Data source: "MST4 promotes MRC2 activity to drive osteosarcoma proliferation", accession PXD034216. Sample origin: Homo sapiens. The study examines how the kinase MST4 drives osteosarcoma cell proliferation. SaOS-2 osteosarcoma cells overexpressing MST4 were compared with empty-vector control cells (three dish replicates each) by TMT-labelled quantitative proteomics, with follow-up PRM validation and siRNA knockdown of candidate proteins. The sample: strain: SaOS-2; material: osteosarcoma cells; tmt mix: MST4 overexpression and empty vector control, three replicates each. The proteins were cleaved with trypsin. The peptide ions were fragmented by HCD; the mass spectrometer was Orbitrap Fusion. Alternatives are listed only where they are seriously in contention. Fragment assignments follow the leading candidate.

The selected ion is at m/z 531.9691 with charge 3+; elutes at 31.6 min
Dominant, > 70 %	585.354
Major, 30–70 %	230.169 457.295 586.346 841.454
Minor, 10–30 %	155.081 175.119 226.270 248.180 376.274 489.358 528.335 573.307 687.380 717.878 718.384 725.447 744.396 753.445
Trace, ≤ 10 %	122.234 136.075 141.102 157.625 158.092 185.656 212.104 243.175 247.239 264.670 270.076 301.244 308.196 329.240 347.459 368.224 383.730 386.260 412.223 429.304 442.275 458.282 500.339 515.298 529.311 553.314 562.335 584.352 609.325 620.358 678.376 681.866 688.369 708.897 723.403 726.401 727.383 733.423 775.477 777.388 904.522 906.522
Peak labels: y1 +R (175.12); y4 +GPL (442.28); y5 +S (529.31); y7 +TG (687.38); y8 +G (744.40); y9 +P (841.45); b1 +(tmt)-V (329.24); b2 +G (386.26); b3 +A (457.30); b4 +A (528.34); b5 +G (585.35); b7 +PA (753.45); y1-NH3 (158.09); y3-NH3 (368.22); y8-H2O (726.40); y8-NH3 (727.38); y9-H2O++ (412.22); a1 (301.24); a3 (429.30); a4 (500.34); a7 (725.45); int(GP) (155.08); cleaved tag (230.17)
Matches: {"(tmt)-VGAAGPAPGTGSGPLR": "99%"}
Modified residues: a TMT 6/10/11-plex tag on the N-terminus | Elemental formula: C66[13C]4H117N20[15N]O21 | Theoretical neutral mass: 1592.8837 Da | Precursor error: +1.1 ppm | Protein: E3 ubiquitin-protein ligase HECTD3 (HECTD3, Q5T447) | Species: Homo sapiens | Observed mass: 1592.885 Da